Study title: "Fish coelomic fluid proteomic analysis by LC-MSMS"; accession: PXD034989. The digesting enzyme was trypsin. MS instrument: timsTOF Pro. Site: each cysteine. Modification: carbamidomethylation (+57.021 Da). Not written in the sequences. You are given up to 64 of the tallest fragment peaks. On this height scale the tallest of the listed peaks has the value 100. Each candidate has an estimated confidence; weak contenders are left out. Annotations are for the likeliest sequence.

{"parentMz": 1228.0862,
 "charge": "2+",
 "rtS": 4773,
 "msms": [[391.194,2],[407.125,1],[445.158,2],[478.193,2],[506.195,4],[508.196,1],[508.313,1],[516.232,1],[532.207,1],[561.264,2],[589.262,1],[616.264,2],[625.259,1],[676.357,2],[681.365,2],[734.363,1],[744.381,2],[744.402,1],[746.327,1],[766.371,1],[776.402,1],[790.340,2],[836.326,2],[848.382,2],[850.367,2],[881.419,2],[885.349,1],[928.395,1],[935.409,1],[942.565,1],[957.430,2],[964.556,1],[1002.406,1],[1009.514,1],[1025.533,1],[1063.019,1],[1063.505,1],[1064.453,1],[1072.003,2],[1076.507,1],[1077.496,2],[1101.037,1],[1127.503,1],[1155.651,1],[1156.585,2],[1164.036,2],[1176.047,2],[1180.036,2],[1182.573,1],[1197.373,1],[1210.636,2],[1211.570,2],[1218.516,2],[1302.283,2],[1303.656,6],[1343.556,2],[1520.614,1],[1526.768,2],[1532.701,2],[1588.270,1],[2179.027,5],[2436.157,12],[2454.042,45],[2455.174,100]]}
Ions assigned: b4+ (391.194), b6-H2O+ (561.264), b9+ (957.430), y8+ (1025.533), b11-H2O+ (1127.503), y20+ (2179.027), prec+ (2455.174)
Possible peptides:
- YIGGTSSQYSTTPSFLFLNSER 60%